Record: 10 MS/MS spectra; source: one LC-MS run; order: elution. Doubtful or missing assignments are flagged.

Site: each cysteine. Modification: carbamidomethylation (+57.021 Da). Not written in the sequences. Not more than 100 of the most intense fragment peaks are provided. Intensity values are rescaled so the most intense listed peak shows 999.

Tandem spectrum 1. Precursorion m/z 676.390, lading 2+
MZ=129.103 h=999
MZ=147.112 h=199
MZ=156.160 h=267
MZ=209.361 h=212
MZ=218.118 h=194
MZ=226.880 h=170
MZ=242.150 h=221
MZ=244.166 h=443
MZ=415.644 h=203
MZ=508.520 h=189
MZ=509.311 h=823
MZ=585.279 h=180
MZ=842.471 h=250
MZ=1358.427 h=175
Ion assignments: 147.112: y1 +K, 244.166: y2 +P, 509.311: y5 +PPA, 842.471: b8, 129.103: y1-H2O
Sequences that fit:
1) KAISNLTNPPAPK at M+1 [90%]
Stretches of unproven order: K1-N8, P9-A11

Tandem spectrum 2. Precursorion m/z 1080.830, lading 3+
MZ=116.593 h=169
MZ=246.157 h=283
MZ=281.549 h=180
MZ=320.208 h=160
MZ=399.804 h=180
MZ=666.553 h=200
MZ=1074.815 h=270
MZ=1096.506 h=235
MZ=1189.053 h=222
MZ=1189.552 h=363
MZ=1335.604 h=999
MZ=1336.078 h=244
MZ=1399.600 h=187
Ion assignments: 246.157: y2 +AR, 1096.506: y18^2, 1189.552: y19^2 +W, 1335.604: y21^2 +YE, 1074.815: prec-H2O^3
Sequences that fit:
1) QAELEYEWDTVELQ[+0.9840]QEEQARPEYEAR [20%]
2) QAELEYEWDTVELQQ[+0.9840]EEQARPEYEAR [20%]
3) QAELEYEWDTVELQQEEQ[+0.9840]ARPEYEAR [20%]
The peaks do not settle the modification site.

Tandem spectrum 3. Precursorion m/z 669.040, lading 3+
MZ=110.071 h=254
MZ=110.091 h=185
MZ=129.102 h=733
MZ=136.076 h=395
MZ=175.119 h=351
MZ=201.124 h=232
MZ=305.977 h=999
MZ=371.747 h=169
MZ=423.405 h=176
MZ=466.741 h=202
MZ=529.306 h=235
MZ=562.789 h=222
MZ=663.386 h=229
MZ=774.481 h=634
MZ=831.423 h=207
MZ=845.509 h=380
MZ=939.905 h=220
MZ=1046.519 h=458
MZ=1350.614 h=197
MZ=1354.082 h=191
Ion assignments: 774.481: y8, 845.509: y9 +A, 529.306: b5, 831.423: b9, 466.741: b10^2 +T, 1046.519: b11 +N, 129.102: y1-H2O, 201.124: y2-NH3
Sequences that fit:
1) RSATLSGSATNLASLTAALAK at M+1 [90%]
Protein's organism: Homo sapiens; Stretches of unproven order: R1-L5, S6-A9, S14-K21

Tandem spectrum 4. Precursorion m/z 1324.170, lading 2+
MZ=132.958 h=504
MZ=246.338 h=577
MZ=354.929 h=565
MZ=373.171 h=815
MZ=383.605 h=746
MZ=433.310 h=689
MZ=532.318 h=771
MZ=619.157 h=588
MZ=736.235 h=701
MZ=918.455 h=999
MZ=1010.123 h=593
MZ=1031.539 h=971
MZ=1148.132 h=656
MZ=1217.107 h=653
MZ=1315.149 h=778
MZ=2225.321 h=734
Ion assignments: 532.318: y4, 918.455: y7 +QEE, 1031.539: y8 +L, 373.171: b4, 1315.149: prec-NH3^2
Sequences that fit:
1) DVASLSSQLQDTQELLQEETRQK at M+1 [35%]
2) DVASLSSQLQ[+0.9840]DTQELLQEETRQK [10%]
3) DVASLSSQLQDTQ[+0.9840]ELLQEETRQK [5%]
4) DVASLSSQ[+0.9840]LQDTQELLQEETRQK [5%]
Either deamidation, or the instrument picked a heavier isotope.

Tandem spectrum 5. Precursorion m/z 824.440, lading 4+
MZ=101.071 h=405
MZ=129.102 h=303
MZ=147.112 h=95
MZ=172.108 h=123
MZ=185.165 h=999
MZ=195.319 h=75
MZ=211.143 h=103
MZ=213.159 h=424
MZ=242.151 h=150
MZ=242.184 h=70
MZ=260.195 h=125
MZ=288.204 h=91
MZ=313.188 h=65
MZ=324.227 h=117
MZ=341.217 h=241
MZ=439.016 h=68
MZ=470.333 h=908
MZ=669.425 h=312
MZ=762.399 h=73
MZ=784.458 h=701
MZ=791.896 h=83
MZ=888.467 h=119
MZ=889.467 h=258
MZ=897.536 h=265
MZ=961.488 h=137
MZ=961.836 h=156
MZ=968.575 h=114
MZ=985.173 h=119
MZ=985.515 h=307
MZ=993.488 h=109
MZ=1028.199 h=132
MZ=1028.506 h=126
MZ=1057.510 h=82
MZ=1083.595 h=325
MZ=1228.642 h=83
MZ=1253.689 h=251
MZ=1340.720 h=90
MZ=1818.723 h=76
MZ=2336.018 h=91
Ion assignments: 147.112: y1 +K, 260.195: y2 +L, 470.333: y4 +PL, 669.425: y6 +AQ, 784.458: y7 +D, 897.536: y8 +L, 968.575: y9 +A, 1083.595: y10 +D, 1253.689: y12 +GL, 961.488: y26^3, 985.173: y27^3 +A, 213.159: b2 +VL, 341.217: b3 +Q, 129.102: y1-H2O, 242.184: y2-H2O, 889.467: b16-NH3^2, 185.165: a2, 211.143: internal PL, 242.151: internal LQ, 313.188: internal LQA, 324.227: internal PLL, 101.071: Q immonium, 985.515: y27^3 M+1
Sequences that fit:
1) VLQAGSSRPWQEVLKDM[+15.9949]VGLDALDAQPLLK at M+1 [55%]
2) VLQAGSSRPWQ[+0.9840]EVLKDM[+15.9949]VGLDALDAQPLLK [20%]
Either deamidation, or the instrument picked a heavier isotope.

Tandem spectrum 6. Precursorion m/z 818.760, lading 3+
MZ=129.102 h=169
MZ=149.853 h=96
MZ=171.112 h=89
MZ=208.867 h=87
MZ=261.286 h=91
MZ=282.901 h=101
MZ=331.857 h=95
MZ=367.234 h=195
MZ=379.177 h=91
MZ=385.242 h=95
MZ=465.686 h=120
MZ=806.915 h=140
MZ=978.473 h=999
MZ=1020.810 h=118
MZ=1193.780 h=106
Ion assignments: 806.915: y13^2, 978.473: y16^2 +PMD, 171.112: b2 +GL, 385.242: b4 +LT, 367.234: b4-H2O
Sequences that fit:
1) GLLTIPMDNTEVAQWLRENPR at M+1 [60%]

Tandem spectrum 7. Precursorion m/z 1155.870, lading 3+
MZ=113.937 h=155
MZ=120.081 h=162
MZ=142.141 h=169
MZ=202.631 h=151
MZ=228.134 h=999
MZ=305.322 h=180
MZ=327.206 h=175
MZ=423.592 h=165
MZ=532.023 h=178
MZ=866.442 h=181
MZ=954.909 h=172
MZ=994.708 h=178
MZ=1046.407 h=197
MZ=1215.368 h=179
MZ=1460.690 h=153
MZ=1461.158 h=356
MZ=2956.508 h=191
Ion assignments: 866.442: y7, 1461.158: y24^2, 228.134: b2 +VQ, 327.206: b3 +V, 120.081: F immonium
Sequences that fit:
1) VQVAFPFDEYFQIECEAKGN[+0.9840]PEPTFSWTK [40%]
2) VQVAFPFDEYFQ[+0.9840]IECEAKGNPEPTFSWTK [20%]

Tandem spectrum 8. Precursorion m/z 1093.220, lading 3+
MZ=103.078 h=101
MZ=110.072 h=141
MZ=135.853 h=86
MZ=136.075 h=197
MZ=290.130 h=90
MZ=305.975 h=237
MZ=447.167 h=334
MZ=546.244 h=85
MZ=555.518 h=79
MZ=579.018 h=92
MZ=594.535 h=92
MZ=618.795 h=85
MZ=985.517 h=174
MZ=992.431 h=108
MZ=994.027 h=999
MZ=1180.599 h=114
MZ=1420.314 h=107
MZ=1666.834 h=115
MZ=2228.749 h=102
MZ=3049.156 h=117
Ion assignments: 994.027: y18^2, 447.167: b3 +WME, 546.244: b4 +V, 985.517: y18-NH3^2, 290.130: a2, 136.075: Y immonium
Sequences that fit:
1) WMEVCLVEELPPTTELEEGLRNGVYLAK at M+2 [60%]

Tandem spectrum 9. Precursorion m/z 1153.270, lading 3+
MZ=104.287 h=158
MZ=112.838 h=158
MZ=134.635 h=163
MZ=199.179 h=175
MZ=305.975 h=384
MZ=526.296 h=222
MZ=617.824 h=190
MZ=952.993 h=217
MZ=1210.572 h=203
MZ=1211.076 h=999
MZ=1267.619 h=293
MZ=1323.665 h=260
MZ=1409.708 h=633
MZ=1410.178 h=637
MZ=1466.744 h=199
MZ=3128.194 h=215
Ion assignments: 617.824: y10^2, 952.993: y17^2, 1211.076: y22^2, 1267.619: y23^2 +L, 1466.744: y27^2, 526.296: b5, 199.179: a2
Sequences that fit:
1) LINNAITALLSQEGDVVASNAELESQ[+0.9840]FQAVRR [20%]
2) LINNAITALLSQEGDVVASNAELESQFQ[+0.9840]AVRR [20%]
3) LINNAITALLSQEGDVVASN[+0.9840]AELESQFQAVRR [15%]
The peaks do not settle the modification site.

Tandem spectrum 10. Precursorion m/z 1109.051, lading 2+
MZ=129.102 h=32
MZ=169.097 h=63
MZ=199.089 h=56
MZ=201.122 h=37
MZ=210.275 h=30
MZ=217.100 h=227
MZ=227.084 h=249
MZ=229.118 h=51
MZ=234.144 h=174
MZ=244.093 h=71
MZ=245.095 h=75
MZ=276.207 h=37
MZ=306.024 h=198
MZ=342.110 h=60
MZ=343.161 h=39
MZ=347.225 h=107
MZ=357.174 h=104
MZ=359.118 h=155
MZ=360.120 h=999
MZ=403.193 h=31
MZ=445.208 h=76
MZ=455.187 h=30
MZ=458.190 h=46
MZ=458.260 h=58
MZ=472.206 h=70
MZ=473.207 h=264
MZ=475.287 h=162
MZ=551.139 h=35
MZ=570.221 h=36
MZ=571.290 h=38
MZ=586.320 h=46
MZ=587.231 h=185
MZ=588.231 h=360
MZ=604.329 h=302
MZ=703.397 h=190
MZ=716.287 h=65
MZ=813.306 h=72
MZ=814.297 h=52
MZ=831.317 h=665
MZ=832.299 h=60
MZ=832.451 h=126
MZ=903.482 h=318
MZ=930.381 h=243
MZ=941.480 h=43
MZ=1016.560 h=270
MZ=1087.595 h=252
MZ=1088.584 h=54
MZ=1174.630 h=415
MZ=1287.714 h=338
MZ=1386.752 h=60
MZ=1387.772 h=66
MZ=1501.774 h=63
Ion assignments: 234.144: y2 +SK, 347.225: y3 +L, 475.287: y4 +Q, 604.329: y5 +E, 703.397: y6 +V, 903.482: y8 +AE, 1016.560: y9 +L, 1087.595: y10 +A, 1174.630: y11 +S, 1287.714: y12 +L, 245.095: b2 +[+42.0106]-AM, 360.120: b3 +D, 473.207: b4 +L, 588.231: b5 +D, 716.287: b6 +Q, 831.317: b7 +D, 930.381: b8 +V, 129.102: y1-H2O, 458.260: y4-NH3, 586.320: y5-H2O, 227.084: b2-H2O, 342.110: b3-H2O, 570.221: b5-H2O, 813.306: b7-H2O, 814.297: b7-NH3, 217.100: a2, 445.208: a4, 201.122: internal LS, 229.118: internal DL, 244.093: internal DQ, 343.161: internal QDV, 357.174: internal LDQ, 359.118: internal DQD, 458.190: internal DQDV, 472.206: internal DLDQ
Sequences that fit:
1) [+42.0106]-AMDLDQDVLSALAEVEQLSK [90%]
Protein's organism: Homo sapiens; Stretches of unproven order: A1-M2, A13-E14, S19-K20

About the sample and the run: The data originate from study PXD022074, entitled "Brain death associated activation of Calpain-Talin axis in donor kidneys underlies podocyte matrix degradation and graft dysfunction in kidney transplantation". The sample analysed here came from Homo sapiens. Sample conditions: run type: fraction series; material: kidney cortex biopsy, pooled; fraction: gel slice 05. The enzyme used for digestion was trypsin. The spectra were recorded on Q Exactive HF.